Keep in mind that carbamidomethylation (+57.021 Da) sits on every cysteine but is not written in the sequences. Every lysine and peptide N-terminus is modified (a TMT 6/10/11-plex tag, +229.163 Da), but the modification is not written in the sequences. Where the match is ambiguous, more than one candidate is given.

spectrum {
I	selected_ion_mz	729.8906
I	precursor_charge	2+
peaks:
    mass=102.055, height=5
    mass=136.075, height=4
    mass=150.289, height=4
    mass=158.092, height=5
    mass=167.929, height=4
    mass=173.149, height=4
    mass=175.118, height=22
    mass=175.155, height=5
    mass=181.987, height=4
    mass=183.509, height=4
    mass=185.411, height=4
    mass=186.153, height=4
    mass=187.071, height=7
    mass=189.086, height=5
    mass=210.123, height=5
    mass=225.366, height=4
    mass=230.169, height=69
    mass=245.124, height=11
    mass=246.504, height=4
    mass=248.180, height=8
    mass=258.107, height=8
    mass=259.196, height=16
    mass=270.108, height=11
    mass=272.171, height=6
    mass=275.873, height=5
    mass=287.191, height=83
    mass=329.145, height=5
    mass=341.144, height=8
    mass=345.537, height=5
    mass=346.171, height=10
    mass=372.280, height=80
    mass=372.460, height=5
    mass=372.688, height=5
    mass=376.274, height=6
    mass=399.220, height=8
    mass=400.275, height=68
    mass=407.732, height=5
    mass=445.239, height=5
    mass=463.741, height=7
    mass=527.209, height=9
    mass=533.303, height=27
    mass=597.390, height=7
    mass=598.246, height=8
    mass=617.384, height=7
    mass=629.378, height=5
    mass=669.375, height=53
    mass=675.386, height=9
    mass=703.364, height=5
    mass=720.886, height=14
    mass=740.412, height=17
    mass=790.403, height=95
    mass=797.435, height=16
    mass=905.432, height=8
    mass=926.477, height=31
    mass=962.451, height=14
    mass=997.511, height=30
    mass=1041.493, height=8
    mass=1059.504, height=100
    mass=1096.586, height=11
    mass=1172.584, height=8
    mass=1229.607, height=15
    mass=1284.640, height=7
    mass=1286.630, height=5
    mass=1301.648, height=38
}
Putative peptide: GLPGDAGEAVTSR
Reliability: 0.99
Molecular formula: C58[13C]4H104N17[15N]O22; Monoisotopic mass: 1457.7677 Da; Matched intensity: 80%; Bond coverage: 11 of 12; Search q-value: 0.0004; Protein match: Collagen alpha-4(IV) chain (Col4a4, Q9QZR9); Location: 949-961; Taxon: Mus musculus; Measured neutral mass: 1457.767 Da; Order taken from the database: T11-S12
Peak assignments: E immonium at 102.055; y1-NH3 at 158.092; y1 at 175.118; int. DA at 187.071; int. TS at 189.086; whole tag at 230.169; y2-NH3 at 245.124; int. AGE at 258.107; a1 at 259.196; int. PGD at 270.108; b1 at 287.191; int. AGEA at 329.145; int. PGDA at 341.144; y3-NH3 at 346.171; a2 at 372.280; b2 at 400.275; y4-NH3 at 445.239; int. PGDAGE at 527.209; y5 at 533.303; b5 at 669.375; precursor-H2O²⁺ at 720.886; b6 at 740.412; y8 at 790.403; b7 at 797.435; y9 at 905.432; b8 at 926.477; y10 at 962.451; b9 at 997.511; y11-H2O at 1041.493; y11 at 1059.504; b10 at 1096.586; y12 at 1172.584

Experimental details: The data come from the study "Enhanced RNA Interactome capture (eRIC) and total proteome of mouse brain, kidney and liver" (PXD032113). The sample derives from Mus musculus. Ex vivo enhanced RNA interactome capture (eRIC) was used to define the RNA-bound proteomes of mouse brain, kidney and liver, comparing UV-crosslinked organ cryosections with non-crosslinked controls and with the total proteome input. Sample details: strain: C57BL/6J; genotype: wild type. Digestion was done with trypsin. What were the spectra measured on? Orbitrap Fusion Lumos.